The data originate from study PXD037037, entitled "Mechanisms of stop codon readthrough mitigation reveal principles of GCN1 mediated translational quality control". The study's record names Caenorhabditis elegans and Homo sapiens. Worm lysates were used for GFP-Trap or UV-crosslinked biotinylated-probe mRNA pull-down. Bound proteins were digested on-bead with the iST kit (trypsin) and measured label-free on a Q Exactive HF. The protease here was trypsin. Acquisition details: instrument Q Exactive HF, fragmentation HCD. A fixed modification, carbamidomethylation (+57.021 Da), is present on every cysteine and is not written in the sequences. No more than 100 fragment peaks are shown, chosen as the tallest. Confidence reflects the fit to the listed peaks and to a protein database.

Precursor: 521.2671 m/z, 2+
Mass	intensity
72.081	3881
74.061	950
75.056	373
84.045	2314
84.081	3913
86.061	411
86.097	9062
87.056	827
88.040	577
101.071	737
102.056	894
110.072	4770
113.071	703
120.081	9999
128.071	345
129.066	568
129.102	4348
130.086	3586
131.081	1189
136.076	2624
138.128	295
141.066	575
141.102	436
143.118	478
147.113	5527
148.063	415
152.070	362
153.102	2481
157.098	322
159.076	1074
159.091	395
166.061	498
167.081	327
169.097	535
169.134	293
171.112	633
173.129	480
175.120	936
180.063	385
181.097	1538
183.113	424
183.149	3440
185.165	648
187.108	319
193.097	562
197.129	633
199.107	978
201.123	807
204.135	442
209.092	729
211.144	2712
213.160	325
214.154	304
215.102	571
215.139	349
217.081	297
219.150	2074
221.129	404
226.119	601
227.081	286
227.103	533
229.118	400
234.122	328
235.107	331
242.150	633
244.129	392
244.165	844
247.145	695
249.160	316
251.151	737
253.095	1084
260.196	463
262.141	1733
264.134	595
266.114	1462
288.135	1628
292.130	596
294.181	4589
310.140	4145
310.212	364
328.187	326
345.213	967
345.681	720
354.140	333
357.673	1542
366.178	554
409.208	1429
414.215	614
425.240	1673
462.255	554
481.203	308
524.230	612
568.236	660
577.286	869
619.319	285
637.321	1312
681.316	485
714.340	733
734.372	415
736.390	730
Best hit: VDIHDTVDK
Conf.: 99%
Modified residues: none; Monoisotopic mass: 1040.5138 Da; Precursor error: +5.6 ppm; Intensity explained: 37%; Bond coverage: 7 of 8; Species: Caenorhabditis elegans; Precursor neutral mass: 1040.520 Da; Peptide ends: one end was not made by the enzyme; Stretches of unproven order: V1-D2
Annotated peaks: 147.11: y1, 262.14: y2, 462.26: y4, 577.29: y5, 714.34: y6, 357.67: y6++, 414.22: y7++, 215.10: b2, 328.19: b3, 681.32: b6, 129.10: y1-H2O, 130.09: y1-NH3, 244.13: y2-H2O, 187.11: a2, 354.14: int(HDT), 366.18: int(DIH), 481.20: int(DIHD), 72.08: immonium V, 74.06: immonium T, 84.08: immonium K-NH3, 86.10: immonium L/I, 88.04: immonium D, 110.07: immonium H